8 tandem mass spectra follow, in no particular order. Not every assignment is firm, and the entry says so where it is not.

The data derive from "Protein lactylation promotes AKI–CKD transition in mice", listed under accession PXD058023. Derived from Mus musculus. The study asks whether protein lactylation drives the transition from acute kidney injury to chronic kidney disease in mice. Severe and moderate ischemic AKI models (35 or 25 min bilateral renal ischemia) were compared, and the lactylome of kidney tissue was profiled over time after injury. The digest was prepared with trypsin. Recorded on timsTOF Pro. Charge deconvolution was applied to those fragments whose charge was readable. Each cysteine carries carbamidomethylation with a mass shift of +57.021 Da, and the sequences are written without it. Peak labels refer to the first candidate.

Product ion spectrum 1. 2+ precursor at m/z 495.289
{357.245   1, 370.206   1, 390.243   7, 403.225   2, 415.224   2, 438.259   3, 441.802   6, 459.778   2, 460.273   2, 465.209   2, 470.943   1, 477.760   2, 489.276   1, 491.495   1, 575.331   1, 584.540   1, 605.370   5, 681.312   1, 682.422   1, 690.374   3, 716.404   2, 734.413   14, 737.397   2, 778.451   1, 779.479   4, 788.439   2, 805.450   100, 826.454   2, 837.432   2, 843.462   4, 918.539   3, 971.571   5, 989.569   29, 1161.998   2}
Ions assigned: y4 (605.370), y5 +E (734.413), y6 +A (805.450), y6^2 (403.225), y7 +L (918.539), y7^2 (459.778), b7 (843.462), y5-18 (716.404), b7-17 (826.454), precursor (989.569)
Possible sequences:
* ALAEK(hib)MLK, probability 0.70
* ALAEKMLK(hib), probability 0.15
* other, probability 0.15

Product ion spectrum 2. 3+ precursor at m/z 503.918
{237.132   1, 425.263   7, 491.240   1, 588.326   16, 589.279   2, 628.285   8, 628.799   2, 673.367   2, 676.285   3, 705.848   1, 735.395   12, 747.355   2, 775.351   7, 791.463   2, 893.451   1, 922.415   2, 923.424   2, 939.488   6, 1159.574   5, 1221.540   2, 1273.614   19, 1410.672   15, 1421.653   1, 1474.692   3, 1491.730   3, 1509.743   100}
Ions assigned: y3 +HIR (425.263), y4 +Y (588.326), y5 +F (735.395), y7 +GF (939.488), y9 +GY (1159.574), y10 +N (1273.614), y11 +H (1410.672), y11^2 (705.848), b2 +VH (237.132), b6 (628.285), b7 +F (775.351), b8 +F (922.415), y10-17^2 (628.799), a7 (747.355), precursor (1509.743), b8 M+1 (923.424)
Possible sequences:
* VHNGYGFFYHIR, probability 0.99

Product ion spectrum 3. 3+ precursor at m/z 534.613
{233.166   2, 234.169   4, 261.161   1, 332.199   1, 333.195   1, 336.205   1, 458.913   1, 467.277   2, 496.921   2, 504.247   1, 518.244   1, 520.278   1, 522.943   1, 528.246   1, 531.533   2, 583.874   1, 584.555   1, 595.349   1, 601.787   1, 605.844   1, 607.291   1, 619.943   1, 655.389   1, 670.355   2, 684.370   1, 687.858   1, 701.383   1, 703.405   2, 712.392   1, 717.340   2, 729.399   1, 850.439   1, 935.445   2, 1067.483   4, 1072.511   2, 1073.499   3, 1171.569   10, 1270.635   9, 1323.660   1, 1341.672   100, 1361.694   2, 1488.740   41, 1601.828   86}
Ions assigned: y5 (717.340), y7 +FA (935.445), y8 +H (1072.511), y9 +V (1171.569), y10 +V (1270.635), y11 +A (1341.672), y12 +F (1488.740), y12^3 (496.921), b2 +LF (261.161), b3 +A (332.199), y8-17^2 (528.246), y11-18 (1323.660), a2 (233.166), precursor (1601.828), int(VVH) (336.205)
Possible sequences:
* LFAVVHFASHQW(diox)K, probability 0.40
* other, probability 0.60

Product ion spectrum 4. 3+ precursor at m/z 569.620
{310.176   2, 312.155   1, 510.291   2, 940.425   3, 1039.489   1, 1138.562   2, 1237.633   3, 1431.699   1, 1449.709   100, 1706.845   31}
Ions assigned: y2 +YK (310.176), y7 (940.425), y8 +V (1039.489), y9 +V (1138.562), y10 +V (1237.633), y12 +PD (1449.709), y12-18 (1431.699), precursor (1706.845), int(PDV) (312.155), int(PDVVV) (510.291)
Possible sequences:
* GK(lac)PDVVVKEDEEYK, probability 0.40
* other, probability 0.60

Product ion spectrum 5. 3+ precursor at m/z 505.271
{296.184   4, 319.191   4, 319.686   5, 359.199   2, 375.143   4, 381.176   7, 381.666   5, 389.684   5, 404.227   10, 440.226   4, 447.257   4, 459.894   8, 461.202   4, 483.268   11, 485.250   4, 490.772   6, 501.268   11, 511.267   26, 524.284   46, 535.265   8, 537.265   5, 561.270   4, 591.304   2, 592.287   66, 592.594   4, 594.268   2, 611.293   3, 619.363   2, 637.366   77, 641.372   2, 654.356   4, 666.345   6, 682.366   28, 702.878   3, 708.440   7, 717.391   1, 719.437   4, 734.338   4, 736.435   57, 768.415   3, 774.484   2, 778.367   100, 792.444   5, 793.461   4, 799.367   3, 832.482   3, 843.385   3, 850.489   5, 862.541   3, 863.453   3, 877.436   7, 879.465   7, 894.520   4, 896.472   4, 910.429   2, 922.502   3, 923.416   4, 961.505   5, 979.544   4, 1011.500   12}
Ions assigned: y3 +QTR (404.227), y4 +M (535.265), y5 +G (592.287), y6 +W (778.367), y6^2 (389.684), y7 +V (877.436), b4 (524.284), b5 +I (637.366), b5^2 (319.191), b6 +V (736.435), b8 +WG (979.544), y6-17^2 (381.176), b5-18 (619.363), a6 (708.440)
Possible sequences:
* HTK(hib)AIVWGMQTR, probability 0.90

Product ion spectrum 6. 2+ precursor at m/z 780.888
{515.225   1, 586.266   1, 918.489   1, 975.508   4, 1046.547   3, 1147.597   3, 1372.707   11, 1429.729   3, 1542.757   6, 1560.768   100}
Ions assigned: y8 (918.489), y9 +G (975.508), y10 +A (1046.547), y11 +T (1147.597), y14 +PGA (1372.707), y15 +G (1429.729), b6 (515.225), b7 +A (586.266), precursor (1560.768)
Possible sequences:
* MGPGATAGGAEK(hib)SNVK, probability 0.35
* other, probability 0.65

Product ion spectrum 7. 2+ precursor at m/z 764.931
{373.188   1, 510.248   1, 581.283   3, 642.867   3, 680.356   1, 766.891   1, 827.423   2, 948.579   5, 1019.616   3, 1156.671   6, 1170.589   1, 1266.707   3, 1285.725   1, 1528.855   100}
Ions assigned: y7 (948.579), y8 +A (1019.616), y9 +H (1156.671), y10^2 +Q (642.867), b3 +MIQ (373.188), b4 +H (510.248), b5 +A (581.283), b6 +V (680.356), b7 +F (827.423), b9 +K(hib)E (1170.589), y10-18 (1266.707), precursor (1528.855)
Possible sequences:
* MIQHAVFK(hib)ELVK, probability 0.85
* other, probability 0.15

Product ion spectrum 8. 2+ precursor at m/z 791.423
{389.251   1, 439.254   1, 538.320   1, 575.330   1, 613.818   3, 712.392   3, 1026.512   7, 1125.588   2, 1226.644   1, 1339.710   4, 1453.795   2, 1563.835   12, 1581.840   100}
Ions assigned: y2 +K(hib)R (389.251), y3 +W (575.330), y4 +H (712.392), y7 +GQE (1026.512), y8 +V (1125.588), y9^2 +T (613.818), y10 +L (1339.710), b4-18 (439.254), b5-18 (538.320), precursor (1581.840)
Possible sequences:
* ELLTVGQEHWK(hib)R, probability 0.85
* other, probability 0.15